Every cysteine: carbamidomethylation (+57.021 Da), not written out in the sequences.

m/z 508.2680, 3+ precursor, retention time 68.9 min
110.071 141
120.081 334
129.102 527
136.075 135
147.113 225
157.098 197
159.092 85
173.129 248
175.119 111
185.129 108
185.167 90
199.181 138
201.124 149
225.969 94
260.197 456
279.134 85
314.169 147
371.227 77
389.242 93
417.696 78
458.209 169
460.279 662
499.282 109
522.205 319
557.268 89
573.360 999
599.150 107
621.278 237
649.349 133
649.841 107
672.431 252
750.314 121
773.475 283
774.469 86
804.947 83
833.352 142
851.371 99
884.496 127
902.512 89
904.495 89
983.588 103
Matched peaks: 147.113: y1, 260.197: y2, 389.242: y3, 460.279: y4, 573.360: y5, 672.431: y6, 773.475: y7, 902.512: y8, 157.098: b2, 522.205: b5, 621.278: b6, 750.314: b7, 851.371: b8, 371.227: y3-H2O, 884.496: y8-H2O, 983.588: y9-H2O, 458.209: b5-CH4SO, 833.352: b8-H2O, 129.102: a2, 173.129: internal TV-CO, 185.129: internal IA, 201.124: internal TV, 314.169: internal IAE
Proposed sequence: GVM[+15.9949]M[+15.9949]AVETVIAELK
Probability correct: 99%
Also possible: -
Modified residues: oxidation on M3 and oxidation on M4; Formula: C65H115N15O22S2; Calculated monoisotopic mass: 1521.7783 Da; Error: +2.6 ppm; Share of listed intensity explained: 74%; Bond coverage: 10 of 13; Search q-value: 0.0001

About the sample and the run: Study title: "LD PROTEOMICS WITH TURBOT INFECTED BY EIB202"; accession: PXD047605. Source species: Scophthalmus maximus. Experimental condition: material: liver lipid droplets; time: 48 hours post-injection; treatment: PBS injection (control). Proteins were cut into peptides with trypsin. Data were collected with HCD fragmentation on Q Exactive HF.